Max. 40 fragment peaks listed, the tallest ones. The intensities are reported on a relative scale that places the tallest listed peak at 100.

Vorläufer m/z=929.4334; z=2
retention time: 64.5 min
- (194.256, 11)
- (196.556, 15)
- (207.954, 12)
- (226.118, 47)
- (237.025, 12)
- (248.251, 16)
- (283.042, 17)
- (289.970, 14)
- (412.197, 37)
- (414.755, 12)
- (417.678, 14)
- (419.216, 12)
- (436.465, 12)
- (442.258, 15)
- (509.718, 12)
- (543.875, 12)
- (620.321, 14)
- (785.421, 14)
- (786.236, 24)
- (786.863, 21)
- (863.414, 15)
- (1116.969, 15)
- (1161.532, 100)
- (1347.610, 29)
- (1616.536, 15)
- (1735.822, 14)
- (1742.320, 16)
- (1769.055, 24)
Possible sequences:
1. PSTPQWPSNQDGSLTDK (prob. 0.90)
Formula: C79H120N22O30
Precursor error: -1.0 ppm
Species: Sparus aurata
Measured neutral mass: 1856.852 Da
Residues whose order the peaks leave open: P1-T3, P4-Q5, P7-N9, Q10-D11, G12-K17
Identified fragments: 412.197 (internal-PQW); 620.321 (y6); 786.863 (y14^2); 863.414 (y8); 1161.532 (y11); 1347.610 (y12)

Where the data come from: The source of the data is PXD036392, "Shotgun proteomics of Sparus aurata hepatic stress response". Taxon: Sparus aurata. The sample: material: liver; trial: net handling; time: 45 days. Proteolytic enzyme: trypsin. Measurements were performed with Q Exactive as the instrument.